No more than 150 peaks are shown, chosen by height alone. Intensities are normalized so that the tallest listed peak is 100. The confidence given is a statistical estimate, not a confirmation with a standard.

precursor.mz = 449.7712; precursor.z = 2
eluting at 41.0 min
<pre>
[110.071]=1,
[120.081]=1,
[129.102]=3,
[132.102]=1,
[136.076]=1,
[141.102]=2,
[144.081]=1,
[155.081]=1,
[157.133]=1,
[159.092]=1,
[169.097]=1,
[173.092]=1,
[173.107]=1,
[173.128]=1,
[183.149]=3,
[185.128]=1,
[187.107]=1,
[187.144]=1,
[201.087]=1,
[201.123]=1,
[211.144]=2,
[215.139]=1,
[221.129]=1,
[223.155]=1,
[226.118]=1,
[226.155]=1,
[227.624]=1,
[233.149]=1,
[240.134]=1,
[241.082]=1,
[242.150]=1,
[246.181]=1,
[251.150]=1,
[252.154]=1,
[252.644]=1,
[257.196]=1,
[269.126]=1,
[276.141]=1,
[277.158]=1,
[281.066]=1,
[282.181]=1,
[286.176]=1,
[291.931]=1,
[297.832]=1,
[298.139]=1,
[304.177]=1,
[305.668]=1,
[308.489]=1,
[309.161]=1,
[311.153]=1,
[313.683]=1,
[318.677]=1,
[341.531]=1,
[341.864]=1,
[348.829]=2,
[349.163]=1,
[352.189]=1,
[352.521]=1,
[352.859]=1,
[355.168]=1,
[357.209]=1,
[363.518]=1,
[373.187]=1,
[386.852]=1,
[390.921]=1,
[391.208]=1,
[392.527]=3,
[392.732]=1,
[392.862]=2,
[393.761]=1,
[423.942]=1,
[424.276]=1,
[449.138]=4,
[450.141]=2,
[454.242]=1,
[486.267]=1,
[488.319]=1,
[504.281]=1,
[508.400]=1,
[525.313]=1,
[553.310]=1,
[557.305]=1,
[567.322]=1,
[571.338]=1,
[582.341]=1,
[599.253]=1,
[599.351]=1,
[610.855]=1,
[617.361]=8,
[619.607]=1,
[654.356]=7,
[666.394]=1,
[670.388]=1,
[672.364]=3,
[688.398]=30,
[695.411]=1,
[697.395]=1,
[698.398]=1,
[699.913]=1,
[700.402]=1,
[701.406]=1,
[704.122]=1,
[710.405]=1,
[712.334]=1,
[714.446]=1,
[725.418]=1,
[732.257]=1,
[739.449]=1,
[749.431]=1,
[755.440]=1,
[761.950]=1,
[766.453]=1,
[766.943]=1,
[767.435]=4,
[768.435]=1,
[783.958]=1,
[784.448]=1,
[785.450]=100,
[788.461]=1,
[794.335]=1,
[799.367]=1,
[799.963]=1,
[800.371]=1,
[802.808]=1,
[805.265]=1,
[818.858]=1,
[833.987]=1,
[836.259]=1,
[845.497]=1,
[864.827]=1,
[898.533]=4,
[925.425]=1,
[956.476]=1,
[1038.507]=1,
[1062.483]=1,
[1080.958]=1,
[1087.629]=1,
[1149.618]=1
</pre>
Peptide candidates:
* LPAERVTL, 0.55
* IPALERSL, 0.30
* IPAESLRI, 0.10
Ions assigned, taking the likeliest candidate:
mz,ion
132.102,y1
141.102,int(PA-CO)
169.097,int(PA)
173.092,int(AE-CO)
173.128,int(VT-CO)
183.149,a2
201.087,int(AE)
201.123,int(VT)
211.144,b2
215.139,y2-H2O
233.149,y2
282.181,b3
298.139,int(PAE)
454.242,int(PAER)
486.267,int(ERVT)
488.319,y4
553.310,int(PAERV)
567.322,b5
599.351,y5-H2O
617.361,y5
654.356,int(PAERVT)
666.394,b6
670.388,y6-H2O
688.398,y6
739.449,a7
749.431,b7-H2O
767.435,b7
768.435,b7 iso1
785.450,y7
898.533,p

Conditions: The analysed material came from Homo sapiens. Sample conditions: strain: C8166; material: T cell line cells; treatment: uninfected; extract: HLA class I-bound peptides (W6/32 immunoprecipitation). Which protease was used? None; the peptides were measured undigested. Instrument used: Orbitrap Fusion Lumos.